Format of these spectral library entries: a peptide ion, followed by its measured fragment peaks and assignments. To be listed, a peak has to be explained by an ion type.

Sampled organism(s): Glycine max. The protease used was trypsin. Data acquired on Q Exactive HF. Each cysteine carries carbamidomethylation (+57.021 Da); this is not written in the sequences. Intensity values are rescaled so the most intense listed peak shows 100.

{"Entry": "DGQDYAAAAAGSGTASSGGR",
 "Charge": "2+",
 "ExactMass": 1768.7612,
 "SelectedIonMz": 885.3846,
 "ms2": {"136.0754": [8, "imm(Y)"],"175.1186": [14, "y(1)"],"301.1136": [18, "b(3)"],"416.1462": [11, "b(4)"],"692.3275": [17, "y(8)"],"836.3827": [79, "y(10)"],"907.4205": [84, "y(11)"],"978.4661": [100, "y(12)"],"1049.5005": [91, "y(13)"],"1120.5330": [82, "y(14)"],"1191.5792": [50, "y(15)"]}}
Confidence: 99%

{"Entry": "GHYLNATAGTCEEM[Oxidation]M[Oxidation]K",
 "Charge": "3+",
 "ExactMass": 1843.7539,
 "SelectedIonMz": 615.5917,
 "ms2": {"129.1022": [67, "y(1)-H2O"],"130.0862": [12, "y(1)-NH3"],"136.0752": [48, "imm(Y)"],"147.1123": [21, "y(1)"],"167.0920": [18, "a(2)"],"195.0883": [100, "b(2)"],"294.1500": [13, "y(2)"],"358.1498": [67, "b(3)"],"377.1842": [15, "y(3)-CH4SO"],"441.1852": [18, "y(3)"],"570.2289": [18, "y(4)"],"585.2773": [16, "b(5)"],"635.2691": [18, "y(5)-CH4SO"],"656.3100": [78, "b(6)"],"699.2680": [21, "y(5)"],"739.3536": [44, "b(7)-H2O"],"740.3419": [13, "b(7)-NH3"],"795.3003": [21, "y(6)-CH4SO"],"859.2933": [33, "y(6)"],"1017.3766": [15, "y(8)"],"1024.4097": [18, "y(9)-CH4SO"]}}
Confidence: 99%

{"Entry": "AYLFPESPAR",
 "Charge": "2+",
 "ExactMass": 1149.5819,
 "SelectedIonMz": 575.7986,
 "ms2": {"86.0970": [47, "imm(L/I)"],"120.0809": [18, "imm(F)"],"136.0756": [31, "imm(Y)"],"175.1189": [11, "y(1)"],"199.1078": [3, "PE-CO internal"],"207.1127": [60, "a(2)"],"227.1023": [5, "PE internal"],"233.1650": [12, "LF-CO internal"],"235.1077": [91, "b(2)"],"249.1600": [3, "YL-CO internal"],"261.1606": [2, "LF internal"],"277.1544": [3, "YL internal"],"314.1346": [4, "PES internal"],"326.1817": [8, "y(3)-NH3"],"328.6714": [19, "y(6) 2+"],"343.2092": [6, "y(3)"],"348.1917": [26, "b(3)"],"402.2073": [2, "y(7) 2+"],"413.2130": [3, "y(4)-NH3"],"430.2409": [24, "y(4)"],"559.2836": [8, "y(5)"],"638.3277": [3, "y(6)-H2O"],"639.3096": [5, "y(6)-NH3"],"656.3357": [100, "y(6)"],"803.4040": [28, "y(7)"],"808.3939": [3, "b(7)"],"916.4875": [13, "y(8)"]}}
Confidence: 99%

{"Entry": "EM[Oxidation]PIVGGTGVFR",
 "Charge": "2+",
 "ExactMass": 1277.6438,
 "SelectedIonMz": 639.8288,
 "ms2": {"102.0553": [24, "a(1)"],"120.0809": [40, "imm(F)"],"175.1191": [40, "y(1)"],"213.0867": [25, "b(2)-CH4SO"],"259.0746": [36, "b(2)-H2O"],"277.0850": [29, "b(2)"],"501.7897": [12, "y(10) 2+"],"636.3428": [14, "y(6)"],"693.3663": [95, "y(7)"],"792.4346": [93, "y(8)"],"905.5115": [12, "y(9)"],"1002.5714": [100, "y(10)"]}}
Confidence: 99%

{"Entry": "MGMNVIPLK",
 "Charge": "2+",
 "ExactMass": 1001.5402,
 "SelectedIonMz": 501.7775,
 "ms2": {"70.0659": [33, "imm(P)"],"72.0815": [45, "imm(V)"],"84.0812": [20, "imm(K-NH3)"],"86.0969": [100, "imm(L/I)"],"87.0557": [8, "imm(N)"],"104.0533": [88, "imm(M)"],"129.1021": [46, "y(1)-H2O"],"130.0861": [19, "y(1)-NH3"],"147.1127": [34, "y(1)"],"161.0740": [10, "a(2)"],"183.1491": [14, "IP-CO internal"],"186.1241": [4, "NV-CO internal"],"189.0688": [18, "b(2)"],"211.1437": [10, "IP internal"],"214.1181": [6, "NV internal"],"260.1967": [18, "y(2)"],"303.1114": [8, "GMN internal"],"357.2492": [56, "y(3)"],"402.1808": [9, "GMNV internal"],"470.3342": [8, "y(4)"],"683.4411": [5, "y(6)"]}}
Confidence: 99%